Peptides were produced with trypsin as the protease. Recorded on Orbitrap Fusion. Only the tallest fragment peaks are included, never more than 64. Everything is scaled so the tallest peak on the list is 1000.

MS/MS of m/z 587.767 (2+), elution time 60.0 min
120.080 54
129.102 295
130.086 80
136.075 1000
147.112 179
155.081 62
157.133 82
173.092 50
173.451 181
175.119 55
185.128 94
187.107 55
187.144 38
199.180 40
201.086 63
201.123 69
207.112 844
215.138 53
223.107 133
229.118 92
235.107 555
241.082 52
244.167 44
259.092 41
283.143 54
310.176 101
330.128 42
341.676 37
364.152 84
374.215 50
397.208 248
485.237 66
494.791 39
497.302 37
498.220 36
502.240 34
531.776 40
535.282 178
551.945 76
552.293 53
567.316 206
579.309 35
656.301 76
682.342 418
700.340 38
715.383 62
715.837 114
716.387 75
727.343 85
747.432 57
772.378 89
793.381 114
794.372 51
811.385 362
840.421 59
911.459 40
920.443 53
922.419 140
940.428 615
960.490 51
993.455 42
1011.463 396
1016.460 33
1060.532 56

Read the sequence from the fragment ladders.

From precursor m/z 587.767 and charge 2+, the neutral mass comes to 1173.519 Da.

y ions, from the C-terminus, starting at water plus a proton (19.018):
y1 147.112: +128.094 = K
y2 310.176: +163.064 = Y
y3 397.208: +87.032 = S
y5 567.316: +170.108 = maybe A + V, or G + L/I; order not shown
y6 682.342: +115.026 = possibly D
y7 811.385: +129.043 = E
y8 940.428: +129.043 = E
y9 1011.463: +71.035 = A
Step from the final y ion to the whole peptide (MH+): 163.06 = Y

b series, read from the N-terminus, beginning at a proton (1.007):
b2 235.107: +234.100 = maybe A + Y, or F + S, or H + P; order not shown
b3 364.152: +129.045 = E

So far the sequence reads YAEE[115.026 Da][170.108 Da]SYK, with masses in place of the unread parts.

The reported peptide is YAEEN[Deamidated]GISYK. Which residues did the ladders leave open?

Gap 115.026 -> N[Deamidated] (115.027)
Gap 170.108 -> GI (170.106)
Total: 1173.519 Da calculated, 1173.519 Da from the precursor.

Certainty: firm, 99%
Explained peaks: 129.102 [y1-H2O+], 130.086 [y1-NH3+], 136.075 [imm. Y], 147.112 [y1+], 173.092 [internal-AE-CO], 201.086 [internal-AE], 201.123 [internal-IS], 207.112 [a2+], 235.107 [b2+], 241.082 [internal-EE-H2O], 259.092 [internal-EE], 310.176 [y2+], 330.128 [internal-AEE], 341.676 [y6++], 364.152 [b3+], 397.208 [y3+], 567.316 [y5+], 682.342 [y6+], 793.381 [y7-H2O+], 811.385 [y7+], 922.419 [y8-H2O+], 940.428 [y8+], 993.455 [y9-H2O+], 1011.463 [y9+]